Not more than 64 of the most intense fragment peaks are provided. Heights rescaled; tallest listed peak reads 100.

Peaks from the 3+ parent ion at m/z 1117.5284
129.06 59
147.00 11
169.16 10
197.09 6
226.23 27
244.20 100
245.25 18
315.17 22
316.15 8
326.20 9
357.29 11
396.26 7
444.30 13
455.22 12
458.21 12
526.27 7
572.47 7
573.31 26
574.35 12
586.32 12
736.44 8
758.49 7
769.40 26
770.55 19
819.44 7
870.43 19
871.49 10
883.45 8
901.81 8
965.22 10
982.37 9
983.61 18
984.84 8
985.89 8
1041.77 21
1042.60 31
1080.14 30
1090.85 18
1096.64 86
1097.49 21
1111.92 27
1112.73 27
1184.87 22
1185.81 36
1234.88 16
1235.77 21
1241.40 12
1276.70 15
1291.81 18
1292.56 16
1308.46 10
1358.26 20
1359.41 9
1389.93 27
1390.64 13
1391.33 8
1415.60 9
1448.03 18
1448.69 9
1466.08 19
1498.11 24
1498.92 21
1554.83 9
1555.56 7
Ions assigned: 147.00 (y1+ +K); 244.20 (y2+ +P); 315.17 (y3+ +A); 444.30 (y4+ +E); 769.40 (y7+ +PVE); 870.43 (y8+ +T); 983.61 (y9+ +L); 1234.88 (y22++); 1308.46 (y23++ +M(ox)); 1498.11 (y26++ +TDY); 1041.77 (y27+++ +K); 1080.14 (y28+++ +D); 357.29 (b3+ +IDK); 458.21 (b4+ +T); 736.44 (b6+ +DY); 883.45 (b7+ +M(ox)); 982.37 (b8+ +V); 1241.40 (b21++); 1291.81 (b22++ +T); 129.06 (y1-H2O+); 226.23 (y2-H2O+); 573.31 (y5+ or b5+); 965.22 (b17++ or y25+++); 1184.87 (b20++ or y21++); 1389.93 (y24++ or b24++); 1111.92 (prec-H2O+++); 871.49 (y8+ M+1)
Proposed sequence: IDKTDYM(ox)VGSYGPRAEEYEFLTPVEEAPK (secure, 99%)
Error: -2.0 ppm | Explained intensity: 51% | Bond coverage: 14 of 28 | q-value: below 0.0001 | Protein match: Rho GDP-dissociation inhibitor 1 (ARHGDIA, P52565) | Protein positions: 139-167 | Neutral mass: 3349.563 Da | Order not fixed by the main ion series: D5-Y6, G9-F20, P23-E25

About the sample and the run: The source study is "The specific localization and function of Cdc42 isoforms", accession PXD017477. Biological source: Homo sapiens. Experimental condition: strain: HEK; material: cell lysate; extract: GFP-Trap immunoprecipitation, on-bead trypsin/LysC digest; time: 2 days after transfection. The peptides come from proteins digested with trypsin. Data were collected with HCD fragmentation on Orbitrap Fusion. Fragment tolerance: 0.5 m/z.